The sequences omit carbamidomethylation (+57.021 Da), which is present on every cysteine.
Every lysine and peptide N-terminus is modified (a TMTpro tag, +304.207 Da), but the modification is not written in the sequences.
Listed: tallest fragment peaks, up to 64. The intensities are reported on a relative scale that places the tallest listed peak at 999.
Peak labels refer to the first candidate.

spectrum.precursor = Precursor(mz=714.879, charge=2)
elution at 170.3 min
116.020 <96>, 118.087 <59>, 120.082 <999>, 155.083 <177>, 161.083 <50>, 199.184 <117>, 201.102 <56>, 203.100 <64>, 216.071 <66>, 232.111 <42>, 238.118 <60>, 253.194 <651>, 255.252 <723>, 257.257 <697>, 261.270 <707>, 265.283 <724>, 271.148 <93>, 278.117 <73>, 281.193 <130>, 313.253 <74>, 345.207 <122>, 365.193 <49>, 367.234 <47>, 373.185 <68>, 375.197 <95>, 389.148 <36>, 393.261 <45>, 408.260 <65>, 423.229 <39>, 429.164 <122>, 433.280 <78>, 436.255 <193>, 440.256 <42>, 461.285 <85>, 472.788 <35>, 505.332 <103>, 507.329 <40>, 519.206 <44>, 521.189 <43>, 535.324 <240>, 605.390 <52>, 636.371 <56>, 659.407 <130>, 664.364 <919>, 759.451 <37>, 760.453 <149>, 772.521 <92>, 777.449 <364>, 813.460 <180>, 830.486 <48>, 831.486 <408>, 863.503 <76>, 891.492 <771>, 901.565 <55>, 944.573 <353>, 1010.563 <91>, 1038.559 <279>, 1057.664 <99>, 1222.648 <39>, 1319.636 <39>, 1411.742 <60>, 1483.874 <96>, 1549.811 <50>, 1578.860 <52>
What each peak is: 118.09: y1 | 120.08: F immonium | 278.12: y2 | 408.26: a1 | 436.26: b1 | 507.33: a2 | 535.32: b2 | 636.37: a3 | 664.36: b3 | 777.45: b4 | 863.50: a5 | 891.49: b5 | 1010.56: a6 | 1038.56: b6
Candidate: MVEINFLCV (prob. 99%)
Explained intensity: 36%; Bonds covered: 8 of 8; Residues whose order the peaks leave open: none

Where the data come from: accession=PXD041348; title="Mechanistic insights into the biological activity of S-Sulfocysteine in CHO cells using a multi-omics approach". Sample origin: Cricetulus griseus. Conditions of this sample: run type: fraction series; strain: CHO-K1 GS; material: cells; extract: tryptic peptides, high pH reversed-phase fraction; fraction: fraction 3. Protease for the digest: trypsin. The experiment used timsTOF Pro as its mass spectrometer.